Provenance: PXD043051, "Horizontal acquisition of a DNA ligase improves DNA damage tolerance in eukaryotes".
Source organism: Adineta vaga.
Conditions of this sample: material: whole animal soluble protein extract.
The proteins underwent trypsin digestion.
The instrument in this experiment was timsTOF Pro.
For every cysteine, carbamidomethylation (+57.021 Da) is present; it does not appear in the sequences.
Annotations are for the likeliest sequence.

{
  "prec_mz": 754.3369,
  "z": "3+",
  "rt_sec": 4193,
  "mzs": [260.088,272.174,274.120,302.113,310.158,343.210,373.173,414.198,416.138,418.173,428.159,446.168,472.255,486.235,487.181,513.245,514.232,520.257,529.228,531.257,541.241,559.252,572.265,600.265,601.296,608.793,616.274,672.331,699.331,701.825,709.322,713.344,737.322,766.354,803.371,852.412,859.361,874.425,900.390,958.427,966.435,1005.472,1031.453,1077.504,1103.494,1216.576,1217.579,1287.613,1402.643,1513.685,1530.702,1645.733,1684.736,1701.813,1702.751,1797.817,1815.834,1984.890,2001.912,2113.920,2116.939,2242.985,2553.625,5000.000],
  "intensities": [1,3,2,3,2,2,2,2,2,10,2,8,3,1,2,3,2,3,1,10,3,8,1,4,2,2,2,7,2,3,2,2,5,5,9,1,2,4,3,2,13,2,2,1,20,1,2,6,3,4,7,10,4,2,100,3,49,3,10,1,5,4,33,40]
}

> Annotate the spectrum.
- y2, 272.174
- y3, 343.210
- y4, 472.255
- y5, 601.296
- y6, 672.331
- y7, 803.371
- y8, 966.435
- y9, 1103.494
- y10, 1216.576
- y10++, 608.793
- y11, 1287.613
- y12, 1402.643
- y12++, 701.825
- y13, 1530.702
- y14, 1645.733
- y15, 1702.751
- y16, 1815.834
- y17, 2001.912
- y18, 2116.939
- b3, 260.088
- b4, 446.168
- b5, 559.252
- b6, 616.274
- b8, 859.361
- y13-NH3, 1513.685
- y15-H2O, 1684.736
- y16-H2O, 1797.817
- y17-NH3, 1984.890
- b4-H2O, 428.159
- b5-H2O, 541.241
- a4, 418.173
- a5, 531.257
- internal DW-CO, 274.120
- internal DW, 302.113
- internal LGDQ, 414.198
- y10 13C, 1217.579

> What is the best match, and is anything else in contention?
1. GSDWLGDQDAIHYMAEEAPR | confident, 99%